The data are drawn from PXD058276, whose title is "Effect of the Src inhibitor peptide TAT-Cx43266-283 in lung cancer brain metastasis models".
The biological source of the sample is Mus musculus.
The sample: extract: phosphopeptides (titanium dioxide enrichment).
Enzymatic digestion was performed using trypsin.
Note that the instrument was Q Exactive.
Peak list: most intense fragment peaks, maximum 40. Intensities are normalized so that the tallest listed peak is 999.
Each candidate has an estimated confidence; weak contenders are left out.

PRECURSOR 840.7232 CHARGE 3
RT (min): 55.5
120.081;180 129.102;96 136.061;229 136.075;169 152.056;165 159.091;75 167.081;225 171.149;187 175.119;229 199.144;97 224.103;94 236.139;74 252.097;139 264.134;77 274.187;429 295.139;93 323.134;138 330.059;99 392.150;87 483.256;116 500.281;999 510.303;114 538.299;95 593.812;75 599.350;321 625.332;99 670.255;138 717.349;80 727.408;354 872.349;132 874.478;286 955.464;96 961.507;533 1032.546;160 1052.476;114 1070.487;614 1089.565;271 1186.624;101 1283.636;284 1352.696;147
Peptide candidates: {"VVTTHSSGWDPS(ph)PGASFQVPEVR": "99%"}
Modifications: phosphorylation on S12
Chemical formula: C108H163N30O38P
Monoisotopic mass: 2519.1482 Da
Error: -0.2 ppm
Bonds covered: 15 of 22
Order not fixed by the main ion series: T3-H5, S7-W9, P11-S12, P20-E21
Labelled peaks:
120.08,imm. F
159.09,imm. W
171.15,a2+
175.12,y1+
199.14,b2+
274.19,y2+
483.26,y4-NH3+
500.28,y4+
510.30,a5+
538.30,b5+
593.81,y11++
599.35,y5+
625.33,b6+
727.41,y6+
874.48,y7+
955.46,b9+
961.51,y8+
1032.55,y9+
1052.48,b10-H2O+
1070.49,b10+
1089.57,y10+
1186.62,y11+
1352.70,y13-H3PO4+